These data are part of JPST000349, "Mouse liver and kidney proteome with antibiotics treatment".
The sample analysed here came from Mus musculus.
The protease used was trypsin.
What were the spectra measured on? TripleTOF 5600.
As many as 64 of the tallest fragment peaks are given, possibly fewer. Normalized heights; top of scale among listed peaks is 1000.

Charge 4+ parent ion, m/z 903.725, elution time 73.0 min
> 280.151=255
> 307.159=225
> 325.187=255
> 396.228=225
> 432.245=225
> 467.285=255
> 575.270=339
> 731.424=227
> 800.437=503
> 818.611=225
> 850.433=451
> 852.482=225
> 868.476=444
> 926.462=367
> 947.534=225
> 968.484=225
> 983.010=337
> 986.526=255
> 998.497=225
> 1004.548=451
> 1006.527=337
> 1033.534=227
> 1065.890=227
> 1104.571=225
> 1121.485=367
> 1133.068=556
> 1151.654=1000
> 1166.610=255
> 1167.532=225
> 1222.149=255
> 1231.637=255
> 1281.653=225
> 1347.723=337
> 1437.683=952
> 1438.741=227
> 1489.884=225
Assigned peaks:
int PVGA 325.187
int PVGAA 396.228
y(4)+ 432.245
b(8)+ 800.437
y(8)-H2O+ 850.433
y(18)++ 926.462
b(9)+ 947.534
y(19)++ 983.010
b(10)-H2O+ 986.526
b(10)+ 1004.548
y(20)++ 1033.534
y(22)++ 1104.571
y(23)++ 1133.068
y(11)+ 1166.610
y(25)-H2O++ 1222.149
b(12)-NH3+ 1231.637
y(12)+ 1281.653
b(13)+ 1347.723
Putative peptide: KLDALTTGFGFPVGAATLADEVGVDVAQHVAEDLGK
Confidence in the match: 0.90
Runners-up: -
Mods: none
Calculated monoisotopic mass: 3610.8519 Da
Matched intensity: 48%
Protein match: Trifunctional enzyme subunit alpha, mitochondrial (Hadha, Q8BMS1)
Neutral mass: 3610.871 Da
Order not shown by the fragments: K1-G8, F11-V13, A19-V24, V26-E32, D33-K36